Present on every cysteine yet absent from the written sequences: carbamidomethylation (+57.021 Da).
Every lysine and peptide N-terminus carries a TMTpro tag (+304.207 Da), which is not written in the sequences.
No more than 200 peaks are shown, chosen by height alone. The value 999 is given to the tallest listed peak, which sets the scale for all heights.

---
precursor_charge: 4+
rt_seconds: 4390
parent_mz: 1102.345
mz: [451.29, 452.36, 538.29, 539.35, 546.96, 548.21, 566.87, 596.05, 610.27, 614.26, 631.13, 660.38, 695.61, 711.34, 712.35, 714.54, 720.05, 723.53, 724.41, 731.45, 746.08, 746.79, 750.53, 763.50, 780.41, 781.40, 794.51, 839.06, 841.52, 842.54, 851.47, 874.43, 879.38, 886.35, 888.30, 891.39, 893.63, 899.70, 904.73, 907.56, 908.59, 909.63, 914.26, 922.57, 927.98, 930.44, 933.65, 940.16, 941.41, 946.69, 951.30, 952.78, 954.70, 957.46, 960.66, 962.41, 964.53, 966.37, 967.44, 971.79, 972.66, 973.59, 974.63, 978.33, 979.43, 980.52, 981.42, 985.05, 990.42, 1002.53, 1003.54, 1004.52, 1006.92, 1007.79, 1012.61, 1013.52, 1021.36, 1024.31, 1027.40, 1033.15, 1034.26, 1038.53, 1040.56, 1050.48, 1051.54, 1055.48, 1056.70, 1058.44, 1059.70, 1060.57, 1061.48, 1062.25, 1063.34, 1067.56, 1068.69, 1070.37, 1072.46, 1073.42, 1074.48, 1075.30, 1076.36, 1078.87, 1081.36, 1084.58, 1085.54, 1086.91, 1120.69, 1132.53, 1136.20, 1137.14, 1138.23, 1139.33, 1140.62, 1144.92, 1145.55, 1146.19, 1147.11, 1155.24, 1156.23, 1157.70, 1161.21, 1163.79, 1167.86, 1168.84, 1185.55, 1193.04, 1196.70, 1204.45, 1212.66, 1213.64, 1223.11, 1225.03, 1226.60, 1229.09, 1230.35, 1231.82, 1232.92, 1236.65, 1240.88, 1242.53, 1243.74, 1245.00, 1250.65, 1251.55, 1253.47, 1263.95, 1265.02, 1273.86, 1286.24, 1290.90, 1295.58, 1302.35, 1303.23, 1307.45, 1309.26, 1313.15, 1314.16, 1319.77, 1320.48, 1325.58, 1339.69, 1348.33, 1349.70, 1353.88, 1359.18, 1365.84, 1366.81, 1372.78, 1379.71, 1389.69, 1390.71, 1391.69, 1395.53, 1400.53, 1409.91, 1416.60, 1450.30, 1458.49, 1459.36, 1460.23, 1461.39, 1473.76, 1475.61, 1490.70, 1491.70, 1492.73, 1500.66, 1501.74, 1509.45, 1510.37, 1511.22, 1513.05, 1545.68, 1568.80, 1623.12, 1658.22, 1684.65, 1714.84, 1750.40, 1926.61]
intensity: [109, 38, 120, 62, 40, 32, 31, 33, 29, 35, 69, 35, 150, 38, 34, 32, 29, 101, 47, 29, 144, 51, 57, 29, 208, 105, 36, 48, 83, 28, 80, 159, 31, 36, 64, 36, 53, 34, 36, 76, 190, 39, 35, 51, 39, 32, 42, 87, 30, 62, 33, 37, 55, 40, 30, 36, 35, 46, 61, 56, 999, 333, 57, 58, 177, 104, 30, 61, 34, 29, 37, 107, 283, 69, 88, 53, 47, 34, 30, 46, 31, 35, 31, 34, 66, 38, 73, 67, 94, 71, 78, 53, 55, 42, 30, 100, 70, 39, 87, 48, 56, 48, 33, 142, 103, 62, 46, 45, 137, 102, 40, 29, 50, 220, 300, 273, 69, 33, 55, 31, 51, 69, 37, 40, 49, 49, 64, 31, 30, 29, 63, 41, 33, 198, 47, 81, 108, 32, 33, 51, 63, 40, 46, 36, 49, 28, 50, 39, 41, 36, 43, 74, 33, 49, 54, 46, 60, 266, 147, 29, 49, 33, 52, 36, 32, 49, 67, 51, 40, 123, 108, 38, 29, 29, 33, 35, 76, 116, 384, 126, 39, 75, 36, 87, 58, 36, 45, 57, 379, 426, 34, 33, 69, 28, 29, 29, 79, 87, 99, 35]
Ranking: {"TPKPVEPAASDLEPFTPTDQSVTPEAIAQGGQSK": "99%"}
Mods: only the fixed ones
Calculated monoisotopic mass: 4405.3475 Da
Peak identities: 451.29 -> y1 +K; 538.29 -> y2 +S; 723.53 -> y4 +GQ; 780.41 -> y5 +G; 979.43 -> y7 +AQ; 1389.69 -> y11; 695.61 -> y11(2+); 1490.70 -> y12 +T; 746.08 -> y12(2+); 1059.70 -> y18(2+); 972.66 -> b13(2+); 1145.55 -> b16(2+) +PFT; 1509.45 -> b23(2+); 1714.84 -> b27(2+); 1750.40 -> b28(2+) +A; 1074.48 -> y8-H2O; 907.56 -> a3; 452.36 -> y1 13C; 724.41 -> y4 13C; 781.40 -> y5 13C; 980.52 -> y7 13C; 1075.30 -> y8-H2O 13C; 1390.71 -> y11 13C; 1491.70 -> y12 13C

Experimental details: The biological material was derived from Homo sapiens. Conditions of this sample: material: retina (macular punch inferior to fovea); mixed in multiplex: post-mortem interval 12 h and 18 h, 7 donors; fraction: high pH fraction 25% acetonitrile. The proteins were cleaved with trypsin. The spectra come from Orbitrap Eclipse, and fragmentation was by CID. Fragment tolerance: 0.5 m/z.